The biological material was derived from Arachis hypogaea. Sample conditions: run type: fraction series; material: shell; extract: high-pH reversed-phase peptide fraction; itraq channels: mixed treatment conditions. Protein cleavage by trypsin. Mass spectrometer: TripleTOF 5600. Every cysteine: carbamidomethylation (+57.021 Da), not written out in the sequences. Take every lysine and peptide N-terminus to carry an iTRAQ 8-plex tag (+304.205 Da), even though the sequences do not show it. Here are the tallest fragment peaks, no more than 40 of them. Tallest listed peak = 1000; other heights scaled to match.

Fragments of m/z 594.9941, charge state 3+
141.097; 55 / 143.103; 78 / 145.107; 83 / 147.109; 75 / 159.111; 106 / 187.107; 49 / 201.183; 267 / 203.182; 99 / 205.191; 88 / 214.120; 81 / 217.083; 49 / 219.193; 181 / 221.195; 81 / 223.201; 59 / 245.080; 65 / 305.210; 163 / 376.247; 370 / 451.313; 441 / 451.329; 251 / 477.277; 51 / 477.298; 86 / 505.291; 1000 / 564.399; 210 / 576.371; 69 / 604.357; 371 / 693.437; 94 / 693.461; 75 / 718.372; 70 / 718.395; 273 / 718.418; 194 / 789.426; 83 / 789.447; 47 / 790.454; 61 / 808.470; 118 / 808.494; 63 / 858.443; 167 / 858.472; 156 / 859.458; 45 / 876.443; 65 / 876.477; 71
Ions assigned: 451.313 = y1+ | 564.399 = y2+ | 693.437 = y3+ | 808.470 = y4+ | 376.247 = b1+ | 505.291 = b2+ | 604.357 = b3+ | 718.395 = b4+ | 789.447 = b5+ | 876.477 = b6+ | 790.454 = y4-H2O+ | 858.472 = b6-H2O+ | 859.458 = b6-NH3+ | 477.298 = a2+ | 576.371 = a3+ | 159.111 = internal-SV-CO | 187.107 = internal-SV | 305.210 = whole tag
Leading candidate: AEVNASVDELK
Probability: 0.99
Next best: nothing close
PTMs: only the fixed ones
Calculated mass: 1781.9985 Da
Precursor error: -21.3 ppm
Intensity explained: 62%
Bond coverage: 10 of 10
Measured neutral mass: 1781.960 Da
Residues the ladder does not order: none